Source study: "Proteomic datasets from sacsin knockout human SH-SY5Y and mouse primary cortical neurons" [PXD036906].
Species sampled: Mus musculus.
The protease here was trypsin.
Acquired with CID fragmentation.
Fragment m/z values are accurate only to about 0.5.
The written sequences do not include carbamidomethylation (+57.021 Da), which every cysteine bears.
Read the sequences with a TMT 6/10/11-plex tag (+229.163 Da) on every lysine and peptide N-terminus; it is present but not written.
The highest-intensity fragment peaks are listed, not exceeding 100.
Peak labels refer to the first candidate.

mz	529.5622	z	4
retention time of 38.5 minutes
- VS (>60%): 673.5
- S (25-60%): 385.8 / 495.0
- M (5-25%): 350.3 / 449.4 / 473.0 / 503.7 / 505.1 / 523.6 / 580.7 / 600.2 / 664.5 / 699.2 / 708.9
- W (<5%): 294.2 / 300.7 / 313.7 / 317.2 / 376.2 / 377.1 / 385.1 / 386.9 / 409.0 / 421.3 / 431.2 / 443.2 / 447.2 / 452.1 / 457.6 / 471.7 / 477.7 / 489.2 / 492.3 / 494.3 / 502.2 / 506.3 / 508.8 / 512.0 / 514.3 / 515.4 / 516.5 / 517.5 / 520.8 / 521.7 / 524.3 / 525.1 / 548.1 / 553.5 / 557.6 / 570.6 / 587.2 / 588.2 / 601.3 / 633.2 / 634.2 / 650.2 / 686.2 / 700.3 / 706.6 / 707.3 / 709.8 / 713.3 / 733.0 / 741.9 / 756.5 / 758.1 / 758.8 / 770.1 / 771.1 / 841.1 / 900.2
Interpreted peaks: b4++ (350.3) | y1 (376.2) | y1 13C (377.1) | b5++ (385.8) | y7+++ (449.4) | y2 (505.1) | y2 13C (506.3) | b3 (600.2) | b3 13C (601.3) | y3 (633.2) | y3 13C (634.2) | y7++ (673.5) | b4 (699.2) | b4 13C (700.3) | y8++ (708.9) | b9++ (741.9)
Top candidate: ELQVAPKEEQEK [high]
Explained intensity: 60% | Backbone bonds with an ion: 6 of 11 | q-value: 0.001 | Protein: Synaptotagmin-5 (Syt5, Q9R0N5) | Precursor neutral mass: 2114.220 Da